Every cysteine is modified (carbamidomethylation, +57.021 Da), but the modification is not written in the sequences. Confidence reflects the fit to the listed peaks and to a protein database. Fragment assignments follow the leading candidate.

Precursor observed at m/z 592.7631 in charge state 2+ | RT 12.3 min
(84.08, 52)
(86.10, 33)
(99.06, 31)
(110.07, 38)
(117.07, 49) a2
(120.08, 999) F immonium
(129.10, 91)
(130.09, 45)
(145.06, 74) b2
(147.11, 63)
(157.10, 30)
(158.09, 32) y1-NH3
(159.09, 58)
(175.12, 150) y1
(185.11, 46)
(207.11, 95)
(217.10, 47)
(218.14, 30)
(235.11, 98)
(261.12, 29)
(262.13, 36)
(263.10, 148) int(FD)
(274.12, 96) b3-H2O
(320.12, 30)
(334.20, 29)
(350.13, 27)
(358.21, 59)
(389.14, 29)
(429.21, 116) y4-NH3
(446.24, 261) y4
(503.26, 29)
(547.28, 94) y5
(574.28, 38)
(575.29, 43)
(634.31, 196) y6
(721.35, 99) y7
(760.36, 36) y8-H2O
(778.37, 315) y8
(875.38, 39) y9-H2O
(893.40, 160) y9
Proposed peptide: GSFDGSSTPSSR (confidence 99%)
Mods: none; Calculated mass: 1183.5105 Da; Mass error: +0.9 ppm; Protein: Rhodopsin kinase GRK1 (Grk1, Q9WVL4); Location: 20-31; Protein's organism: Mus musculus; Measured neutral mass: 1183.512 Da

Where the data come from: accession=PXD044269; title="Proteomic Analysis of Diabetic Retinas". The sample was sourced from Mus musculus. Proteolysis was carried out with trypsin. Spectrometer: LTQ Orbitrap Velos.